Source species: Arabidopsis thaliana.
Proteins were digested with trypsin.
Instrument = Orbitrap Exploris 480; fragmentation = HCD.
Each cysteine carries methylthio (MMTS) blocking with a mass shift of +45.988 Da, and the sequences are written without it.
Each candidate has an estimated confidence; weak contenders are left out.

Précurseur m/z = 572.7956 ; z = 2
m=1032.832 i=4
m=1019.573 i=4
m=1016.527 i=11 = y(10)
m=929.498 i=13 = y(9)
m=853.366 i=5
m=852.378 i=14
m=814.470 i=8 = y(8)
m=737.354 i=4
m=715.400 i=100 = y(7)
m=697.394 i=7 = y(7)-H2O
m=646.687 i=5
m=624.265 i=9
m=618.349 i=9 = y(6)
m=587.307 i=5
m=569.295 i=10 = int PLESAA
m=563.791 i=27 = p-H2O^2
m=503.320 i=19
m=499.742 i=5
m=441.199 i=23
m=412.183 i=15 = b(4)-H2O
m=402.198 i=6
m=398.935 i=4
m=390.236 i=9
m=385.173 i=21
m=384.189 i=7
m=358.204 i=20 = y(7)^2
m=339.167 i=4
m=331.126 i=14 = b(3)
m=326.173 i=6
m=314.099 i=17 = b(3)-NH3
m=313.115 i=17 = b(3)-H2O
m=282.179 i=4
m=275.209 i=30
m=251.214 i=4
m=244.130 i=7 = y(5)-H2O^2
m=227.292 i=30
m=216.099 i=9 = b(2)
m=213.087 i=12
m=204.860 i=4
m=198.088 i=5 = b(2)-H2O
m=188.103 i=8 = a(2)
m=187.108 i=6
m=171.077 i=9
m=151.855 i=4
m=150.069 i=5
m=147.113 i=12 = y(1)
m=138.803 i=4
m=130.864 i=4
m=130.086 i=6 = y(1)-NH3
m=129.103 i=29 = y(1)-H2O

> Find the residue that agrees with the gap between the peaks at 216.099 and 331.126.
For a gap of 115.027, the match is aspartate (D), with residue mass 115.027.

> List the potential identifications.
QSDVPLESAAK (99%)

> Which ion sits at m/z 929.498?
m/z 929.498: y(9), the last 9 residues (DVPLESAAK), charge 1+.

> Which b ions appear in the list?
b2 and b3.

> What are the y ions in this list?
y1, y6, y7, y8, y9 and y10.